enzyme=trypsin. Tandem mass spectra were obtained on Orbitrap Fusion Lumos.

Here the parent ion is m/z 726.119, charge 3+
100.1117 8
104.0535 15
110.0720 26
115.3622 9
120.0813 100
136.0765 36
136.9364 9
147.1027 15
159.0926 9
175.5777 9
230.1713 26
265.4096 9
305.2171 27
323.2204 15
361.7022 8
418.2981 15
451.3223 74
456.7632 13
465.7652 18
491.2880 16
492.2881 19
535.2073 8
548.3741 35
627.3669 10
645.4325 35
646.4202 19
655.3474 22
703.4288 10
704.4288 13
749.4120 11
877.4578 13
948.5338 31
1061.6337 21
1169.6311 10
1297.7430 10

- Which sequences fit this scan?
  [TMTpro]-DLLGTSGLMLLLPPK[TMTpro]
Estimated confidence: confident, 99%

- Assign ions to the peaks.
  451.3223 y1 +K[TMTpro]
548.3741 y2 +P
645.4325 y3 +P
323.2204 y3^2+
646.4202 b3 +[TMTpro]-DLL
703.4288 b4 +G
948.5338 b7 +TSG
1061.6337 b8 +L
104.0535 Imm-M
305.2171 whole tag

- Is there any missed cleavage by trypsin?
  Missed cleavages: none.